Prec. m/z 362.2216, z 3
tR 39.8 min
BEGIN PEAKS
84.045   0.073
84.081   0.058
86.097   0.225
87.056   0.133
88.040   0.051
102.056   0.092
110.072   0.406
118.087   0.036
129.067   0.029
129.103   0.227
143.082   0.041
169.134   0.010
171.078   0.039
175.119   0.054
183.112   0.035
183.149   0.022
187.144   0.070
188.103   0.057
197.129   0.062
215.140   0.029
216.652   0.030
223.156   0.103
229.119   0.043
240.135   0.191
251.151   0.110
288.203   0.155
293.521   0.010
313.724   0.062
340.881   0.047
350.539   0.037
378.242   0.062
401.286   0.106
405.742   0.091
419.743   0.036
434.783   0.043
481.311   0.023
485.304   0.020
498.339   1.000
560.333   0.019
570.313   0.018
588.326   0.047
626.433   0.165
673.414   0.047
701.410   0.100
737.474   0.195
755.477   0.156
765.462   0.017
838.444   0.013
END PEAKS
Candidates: {"KSNEKPLRL": 0.99}
Modifications: none
Molecular formula: C47H85N15O14
Monoisotopic mass: 1083.6400 Da
Mass error: +2.7 ppm
Explained intensity: 49%
Bond coverage: 5 of 8
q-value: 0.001
Precursor neutral mass: 1083.643 Da
Explained peaks:
* 288.203 = y2
* 401.286 = y3
* 498.339 = y4
* 626.433 = y5
* 313.724 = y5^2+
* 755.477 = y6
* 378.242 = y6^2+
* 481.311 = y4-NH3
* 84.045 = imm. E-H2O
* 84.081 = imm. K-NH3
* 86.097 = imm. L/I
* 87.056 = imm. N
* 102.056 = imm. E

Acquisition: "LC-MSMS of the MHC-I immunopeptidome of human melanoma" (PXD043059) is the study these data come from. organism=Homo sapiens. Experimental condition: extract: MHC class I immunoprecipitated peptides. Digestion: none; peptides measured without protease treatment. The mass spectrometer used for acquisition was orbitrap.